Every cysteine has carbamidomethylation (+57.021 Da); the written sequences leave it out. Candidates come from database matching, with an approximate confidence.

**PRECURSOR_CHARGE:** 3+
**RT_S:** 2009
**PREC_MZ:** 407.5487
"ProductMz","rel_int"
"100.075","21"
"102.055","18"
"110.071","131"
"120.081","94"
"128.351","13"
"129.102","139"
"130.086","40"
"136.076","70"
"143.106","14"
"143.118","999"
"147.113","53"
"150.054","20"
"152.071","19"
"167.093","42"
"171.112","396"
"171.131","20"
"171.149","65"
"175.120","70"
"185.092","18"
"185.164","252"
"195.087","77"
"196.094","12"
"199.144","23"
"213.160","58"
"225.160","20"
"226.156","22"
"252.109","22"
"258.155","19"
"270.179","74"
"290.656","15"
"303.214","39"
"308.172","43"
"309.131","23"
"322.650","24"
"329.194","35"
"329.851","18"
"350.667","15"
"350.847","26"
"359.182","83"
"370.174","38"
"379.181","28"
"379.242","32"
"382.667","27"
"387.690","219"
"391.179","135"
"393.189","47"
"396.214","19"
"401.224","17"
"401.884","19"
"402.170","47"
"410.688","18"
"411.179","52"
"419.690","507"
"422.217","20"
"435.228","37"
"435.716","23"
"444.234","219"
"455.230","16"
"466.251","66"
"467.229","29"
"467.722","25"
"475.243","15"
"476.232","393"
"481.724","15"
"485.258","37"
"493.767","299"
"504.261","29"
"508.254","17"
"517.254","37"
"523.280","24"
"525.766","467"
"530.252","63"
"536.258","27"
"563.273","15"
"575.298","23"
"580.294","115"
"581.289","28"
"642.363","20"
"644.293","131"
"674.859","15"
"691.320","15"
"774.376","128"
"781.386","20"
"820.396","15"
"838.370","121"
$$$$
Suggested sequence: AVVIGHNHAM[+15.9949]R, confident, 99%
Formula: C51H85N19O14S | Theoretical neutral mass: 1219.6244 Da | Precursor mass error: -0.1 ppm | Backbone bonds with an ion: 9 of 10 | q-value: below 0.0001 | Protein match: UDP-N-acetylglucosamine 1-carboxyvinyltransferase (murA, A0A412YCZ7) | Residues: 367-377 | Taxon: Bacteroides intestinalis | Observed mass: 1219.624 Da | Residues whose order the peaks leave open: A9-M10
Fragment matches: 143.12 is a2+; 419.69 is y7++; 525.77 is y9++; 171.11 is b2+; 476.23 is y8++; 493.77 is y9-CH4SO++; 185.16 is int(VI-CO); 387.69 is y7-CH4SO++; 444.23 is y8-CH4SO++; 391.18 is y6++; 110.07 is immonium H; 644.29 is y5+; 774.38 is y7-CH4SO+; 838.37 is y7+; 580.29 is y5-CH4SO+; 359.18 is y6-CH4SO++; 195.09 is int(GH); 270.18 is b3+; 175.12 is y1+; 466.25 is y4-CH4SO+; 171.15 is int(VV-CO); 530.25 is y4+; 213.16 is int(VI); 411.18 is y7-NH3++; 393.19 is y3+; 308.17 is int(IGH); 167.09 is int(GH-CO); 517.25 is y9-NH3++; 329.19 is y3-CH4SO+; 382.67 is y6-NH3++; 350.85 is y9+++; 467.72 is y8-NH3++; 322.65 is y5++; 309.13 is int(GHN); 199.14 is int(VV); 575.30 is y10++; 252.11 is int(HN); 422.22 is int(IGHN); 258.16 is y2-CH4SO+

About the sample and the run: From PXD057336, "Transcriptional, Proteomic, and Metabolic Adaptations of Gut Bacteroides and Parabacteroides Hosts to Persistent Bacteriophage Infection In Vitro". Protease used: trypsin. Fragmentation: HCD; instrument: Orbitrap Exploris 480.